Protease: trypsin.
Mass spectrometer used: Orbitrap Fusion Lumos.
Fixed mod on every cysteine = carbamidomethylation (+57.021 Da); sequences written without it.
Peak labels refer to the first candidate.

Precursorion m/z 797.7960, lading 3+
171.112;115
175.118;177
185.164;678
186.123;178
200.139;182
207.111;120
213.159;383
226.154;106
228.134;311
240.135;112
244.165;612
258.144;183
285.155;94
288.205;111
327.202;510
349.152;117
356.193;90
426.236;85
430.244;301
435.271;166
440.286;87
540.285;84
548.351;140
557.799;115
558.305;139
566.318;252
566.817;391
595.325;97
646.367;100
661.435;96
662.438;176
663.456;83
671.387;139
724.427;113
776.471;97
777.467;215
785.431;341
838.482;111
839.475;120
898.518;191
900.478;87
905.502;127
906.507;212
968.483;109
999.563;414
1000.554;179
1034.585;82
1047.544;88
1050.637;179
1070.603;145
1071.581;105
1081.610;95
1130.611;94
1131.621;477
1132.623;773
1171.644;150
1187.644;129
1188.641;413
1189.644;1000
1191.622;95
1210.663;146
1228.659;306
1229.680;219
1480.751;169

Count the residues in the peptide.
It contains 22 residues.

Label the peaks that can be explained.
244.17 y2
430.24 y3
558.31 y4
671.39 y5
785.43 y6
898.52 y7
999.56 y8
1070.60 y9
1171.64 y10
1228.66 y11
213.16 b2
327.20 b3
440.29 b4
1050.64 b10
226.15 y2-H2O
207.11 y3-NH3++
1210.66 y11-H2O
1081.61 y20-NH3++
185.16 a2
285.16 internal NLG
356.19 internal NIQ
426.24 internal PLTN

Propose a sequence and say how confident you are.
1. VINLGKPLTNLGTATLNIQWPK - 99%
Further peaks fit a co-eluting peptide: IGSFGPQEDLLFLR, charge 2, m/z 796.43; its peaks: b2 171.11, y1 175.12, b3 258.14, y2 288.21, y3 435.27, y5 661.44, y6 776.47, y7 905.50, y10 1187.64